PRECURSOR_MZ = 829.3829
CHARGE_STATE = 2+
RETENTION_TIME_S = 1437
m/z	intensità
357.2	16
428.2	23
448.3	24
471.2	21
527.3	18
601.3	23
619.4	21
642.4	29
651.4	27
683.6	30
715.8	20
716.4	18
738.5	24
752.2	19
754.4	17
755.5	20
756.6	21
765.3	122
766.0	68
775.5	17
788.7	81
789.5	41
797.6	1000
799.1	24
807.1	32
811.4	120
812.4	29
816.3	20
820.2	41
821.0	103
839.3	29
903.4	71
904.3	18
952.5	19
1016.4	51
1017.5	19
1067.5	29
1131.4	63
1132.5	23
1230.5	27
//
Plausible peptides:
1) NLEAVDISSKC[Carbamidomethyl]M[Oxidation]M[Oxidation]K, 0.99
Molecular formula: C66H116N18O25S3; Precursor error: -0.5 ppm; Explained intensity: 20%; Cleavages seen: 7 of 13; Precursor neutral mass: 1656.751 Da; Residues the ladder does not order: N1-E3, S9-K10, C11-K14
Interpreted peaks: 601.3 y_4, 816.3 y_6, 903.4 y_7, 1016.4 y_8, 1131.4 y_9, 1230.5 y_10, 651.4 y_11^2, 357.2 b_3, 428.2 b_4, 527.3 b_5, 642.4 b_6, 755.5 b_7, 738.5 b_7-17, 904.3 y_7 13C, 1017.5 y_8 13C, 1132.5 y_9 13C

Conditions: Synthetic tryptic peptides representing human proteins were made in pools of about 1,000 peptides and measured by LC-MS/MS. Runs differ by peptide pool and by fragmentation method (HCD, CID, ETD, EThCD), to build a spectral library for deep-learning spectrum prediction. Sample details: run type: standard; material: synthetic tryptic peptide pool. Note that the data were acquired on Orbitrap Fusion ETD with CID fragmentation. The fragment scans are low resolution (about ±0.5 m/z). Origin: chemical peptide synthesis.